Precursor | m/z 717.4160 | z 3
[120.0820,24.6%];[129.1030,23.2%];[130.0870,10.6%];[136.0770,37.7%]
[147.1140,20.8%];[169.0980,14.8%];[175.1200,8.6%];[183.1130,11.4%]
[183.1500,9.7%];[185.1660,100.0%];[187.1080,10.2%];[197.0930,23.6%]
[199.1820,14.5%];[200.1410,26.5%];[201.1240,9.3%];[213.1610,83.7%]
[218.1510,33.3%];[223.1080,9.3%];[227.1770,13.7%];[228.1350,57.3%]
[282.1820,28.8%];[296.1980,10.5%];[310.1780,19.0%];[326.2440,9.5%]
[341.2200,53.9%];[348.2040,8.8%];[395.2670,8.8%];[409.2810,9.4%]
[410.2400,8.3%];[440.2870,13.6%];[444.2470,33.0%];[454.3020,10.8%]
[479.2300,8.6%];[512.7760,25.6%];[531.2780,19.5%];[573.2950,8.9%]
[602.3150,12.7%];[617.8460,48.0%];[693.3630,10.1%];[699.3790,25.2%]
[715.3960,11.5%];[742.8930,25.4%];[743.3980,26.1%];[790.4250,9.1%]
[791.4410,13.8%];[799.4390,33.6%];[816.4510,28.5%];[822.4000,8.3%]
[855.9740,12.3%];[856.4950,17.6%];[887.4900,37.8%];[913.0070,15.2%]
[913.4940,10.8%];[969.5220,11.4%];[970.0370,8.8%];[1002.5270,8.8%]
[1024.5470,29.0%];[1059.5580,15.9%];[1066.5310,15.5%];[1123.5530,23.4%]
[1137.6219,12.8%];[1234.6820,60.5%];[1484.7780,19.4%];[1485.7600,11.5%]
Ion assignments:
  147.1140 y1 +K
  218.1510 y2 +A
  444.2470 y4 +PE
  531.2780 y5 +S
  602.3150 y6 +A
  715.3960 y7 +L
  816.4510 y8 +T
  887.4900 y9 +A
  1024.5470 y10 +H
  512.7760 y10^2
  1137.6219 y11 +L
  1234.6820 y12 +P
  617.8460 y12^2
  699.3790 y13^2 +Y
  1484.7780 y14 +S
  742.8930 y14^2
  799.4390 y15^2 +L
  855.9740 y16^2 +L
  913.0070 y17^2 +N
  213.1610 b2 +VL
  326.2440 b3 +L
  440.2870 b4 +N
  129.1030 y1-H2O
  130.0870 y1-NH3
  200.1410 y2-H2O
  201.1240 y2-NH3
  790.4250 y15-H2O^2
  185.1660 a2
  199.1820 LL-CO internal
  227.1770 LL internal
  228.1350 LN internal
  341.2200 LLN internal
  348.2040 PLH internal
  454.3020 LLNL internal
  136.0770 immonium Y
  743.3980 y14^2 13C
Putative peptide: VLLNLLSYPLHATLASPEAK
Match probability: 99%
PTMs: none; Elemental formula: C100H164N24O28; Calculated monoisotopic mass: 2149.2147 Da; Intensity explained: 73%; Bonds covered: 17 of 19; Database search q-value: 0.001; Measured neutral mass: 2149.226 Da

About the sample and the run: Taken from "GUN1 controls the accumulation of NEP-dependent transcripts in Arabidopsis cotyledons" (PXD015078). The sample was taken from Arabidopsis thaliana. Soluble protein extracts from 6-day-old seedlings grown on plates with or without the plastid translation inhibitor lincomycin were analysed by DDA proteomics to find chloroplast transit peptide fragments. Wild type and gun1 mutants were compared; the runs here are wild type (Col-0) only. Recorded for this sample: strain: Col-0; genotype: wild type; material: seedlings (cotyledons); treatment: none (no lincomycin); time: 6 days after sowing; extract: soluble protein fraction. Proteins were proteolysed with trypsin. Instrument for these spectra: Q Exactive.